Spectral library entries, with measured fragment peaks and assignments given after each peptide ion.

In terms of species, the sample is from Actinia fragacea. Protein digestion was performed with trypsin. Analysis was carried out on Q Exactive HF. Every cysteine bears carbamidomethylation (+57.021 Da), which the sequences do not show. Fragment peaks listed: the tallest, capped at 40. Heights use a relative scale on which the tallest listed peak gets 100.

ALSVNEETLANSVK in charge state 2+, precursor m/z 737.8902
Mz = 1104.551 int = 100.0 ann = y10
Mz = 157.133 int = 66.0 ann = a2
Mz = 185.128 int = 56.9 ann = b2
Mz = 861.465 int = 52.3 ann = y8
Mz = 254.149 int = 51.4 ann = b3-H2O
Mz = 990.507 int = 44.7 ann = y9
Mz = 732.422 int = 40.7 ann = y7
Mz = 272.160 int = 37.0 ann = b3
Mz = 518.292 int = 36.4 ann = y5
Mz = 1290.652 int = 36.0 ann = y12
Mz = 1130.526 int = 34.9
Mz = 159.112 int = 33.6 ann = int(SV-CO)
Mz = 1016.482 int = 28.1
Mz = 447.255 int = 25.1 ann = y4
Mz = 631.375 int = 22.3 ann = y6
Mz = 1203.618 int = 22.3 ann = y11
Mz = 929.453 int = 20.9
Mz = 353.217 int = 19.0 ann = b4-H2O
Mz = 213.087 int = 18.7 ann = int(ET-H2O)
Mz = 1087.526 int = 16.6 ann = y10-NH3
Mz = 187.107 int = 15.6 ann = int(SV)
Mz = 244.092 int = 14.5 ann = int(NE)
Mz = 1099.561 int = 12.3
Mz = 147.112 int = 12.1 ann = y1
Mz = 712.377 int = 11.1
Mz = 333.212 int = 11.1 ann = y3
Mz = 928.450 int = 10.9
Mz = 325.223 int = 10.5
Mz = 231.097 int = 10.0 ann = int(ET)
Mz = 301.150 int = 9.8 ann = int(SVN)
Mz = 1015.483 int = 9.7
Mz = 842.423 int = 9.2
Mz = 1129.524 int = 8.8
Mz = 289.162 int = 8.6
Mz = 565.307 int = 8.5
Mz = 843.450 int = 8.3 ann = y8-H2O
Mz = 326.169 int = 8.3
Mz = 136.075 int = 8.1
Mz = 175.118 int = 8.1
Mz = 120.080 int = 8.1
Est. probability: 99%

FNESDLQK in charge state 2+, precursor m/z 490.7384
Mz = 120.081 int = 100.0 ann = imm(F)
Mz = 129.102 int = 22.6 ann = y1-H2O
Mz = 147.112 int = 18.5 ann = y1
Mz = 766.370 int = 15.6
Mz = 136.075 int = 15.2
Mz = 833.397 int = 14.5 ann = y7
Mz = 719.350 int = 13.0 ann = y6
Mz = 217.097 int = 12.7
Mz = 235.107 int = 11.8
Mz = 488.281 int = 10.6
Mz = 603.307 int = 10.5
Mz = 590.312 int = 10.4 ann = y5
Mz = 262.118 int = 10.1 ann = b2
Mz = 133.043 int = 10.1
Mz = 258.144 int = 9.8 ann = y2-NH3
Mz = 130.086 int = 9.7 ann = y1-NH3
Mz = 559.272 int = 9.5
Mz = 175.118 int = 9.2
Mz = 245.091 int = 8.6 ann = b2-NH3
Mz = 216.097 int = 8.4
Mz = 816.371 int = 7.9 ann = y7-NH3
Mz = 201.123 int = 7.3
Mz = 246.155 int = 6.9
Mz = 104.053 int = 6.9
Mz = 275.170 int = 6.9 ann = y2
Mz = 388.254 int = 5.7 ann = y3
Mz = 221.128 int = 4.9
Mz = 129.066 int = 4.9
Mz = 101.071 int = 4.6 ann = imm(Q)
Mz = 234.144 int = 4.5
Mz = 319.160 int = 4.5
Mz = 218.149 int = 4.5
Mz = 102.055 int = 4.2 ann = imm(E)
Mz = 455.758 int = 4.2
Mz = 503.280 int = 4.1 ann = y4
Mz = 733.376 int = 3.8
Mz = 701.347 int = 3.7 ann = y6-H2O
Mz = 669.366 int = 3.7
Mz = 375.197 int = 3.6
Mz = 249.158 int = 3.6
Est. probability: 99%

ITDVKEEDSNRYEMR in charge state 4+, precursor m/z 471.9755
Mz = 664.778 int = 100.0 ann = y10++
Mz = 129.102 int = 84.4
Mz = 728.825 int = 80.7 ann = y11++
Mz = 478.223 int = 42.2 ann = y7++
Mz = 306.159 int = 34.3 ann = y2
Mz = 600.257 int = 32.2 ann = y9++
Mz = 217.081 int = 31.2 ann = int(TD)
Mz = 591.266 int = 29.9 ann = y14+++
Mz = 778.359 int = 23.3 ann = y12++
Mz = 519.243 int = 23.0 ann = y12+++
Mz = 486.219 int = 22.9 ann = y11+++
Mz = 187.107 int = 22.3
Mz = 175.119 int = 21.4 ann = y1
Mz = 187.144 int = 18.2 ann = a2
Mz = 143.118 int = 16.4
Mz = 559.317 int = 16.3
Mz = 655.772 int = 14.7 ann = y10-H2O++
Mz = 535.736 int = 12.1 ann = y8++
Mz = 480.544 int = 12.0
Mz = 171.076 int = 11.0
Mz = 645.391 int = 10.9
Mz = 142.122 int = 10.7
Mz = 120.081 int = 10.6
Mz = 378.223 int = 10.1
Mz = 720.313 int = 9.9 ann = y11-NH3++
Mz = 360.197 int = 9.3
Mz = 557.584 int = 9.3 ann = y13+++
Mz = 189.087 int = 8.9 ann = int(TD-CO)
Mz = 136.075 int = 8.4 ann = imm(Y)
Mz = 773.450 int = 8.1
Mz = 631.351 int = 7.8
Mz = 585.598 int = 7.7
Mz = 101.071 int = 7.6
Mz = 835.874 int = 7.1 ann = y13++
Mz = 228.171 int = 7.0 ann = int(VK)
Mz = 658.386 int = 7.0
Mz = 215.138 int = 6.9 ann = b2
Mz = 110.071 int = 6.8
Mz = 1023.394 int = 6.6
Mz = 171.112 int = 6.6
Est. probability: 99%